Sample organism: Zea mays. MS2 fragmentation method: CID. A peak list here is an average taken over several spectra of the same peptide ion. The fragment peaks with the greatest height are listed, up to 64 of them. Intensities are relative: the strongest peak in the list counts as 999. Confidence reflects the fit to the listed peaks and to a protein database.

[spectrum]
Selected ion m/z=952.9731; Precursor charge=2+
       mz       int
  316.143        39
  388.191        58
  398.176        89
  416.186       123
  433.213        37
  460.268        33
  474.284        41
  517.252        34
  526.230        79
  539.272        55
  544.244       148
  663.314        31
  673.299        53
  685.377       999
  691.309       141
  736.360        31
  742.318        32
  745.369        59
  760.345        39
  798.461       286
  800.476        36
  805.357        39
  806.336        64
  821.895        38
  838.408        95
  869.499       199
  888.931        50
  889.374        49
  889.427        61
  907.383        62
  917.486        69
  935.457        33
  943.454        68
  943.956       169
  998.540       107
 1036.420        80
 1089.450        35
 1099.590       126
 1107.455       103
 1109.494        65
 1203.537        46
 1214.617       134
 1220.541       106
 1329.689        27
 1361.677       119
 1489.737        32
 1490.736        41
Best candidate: GATWQFDTEALPNDLVK, probability 0.99
PTMs: none
Matched intensity: 86%
Bond coverage: 11 of 16
Residues whose order the peaks leave open: G1-A2, P12-N13, D14-K17
Interpreted peaks: 388.19 a4; 398.18 b4-H2O; 416.19 b4; 474.28 y4; 526.23 b5-H2O; 539.27 internal PNDLV; 544.24 b5; 663.31 a6; 673.30 b6-H2O; 685.38 y6; 691.31 b6; 736.36 y13-H2O++; 745.37 y13++; 798.46 y7; 806.34 b7; 838.41 y14++; 869.50 y8; 888.93 y15++; 889.37 b8-H2O; 889.43 y15++ isotope; 907.38 b8; 943.96 p-H2O++; 998.54 y9; 1036.42 b9; 1089.45 b10-H2O; 1099.59 y10; 1107.46 b10; 1214.62 y11; 1220.54 b11; 1361.68 y12; 1489.74 y13; 1490.74 y13 isotope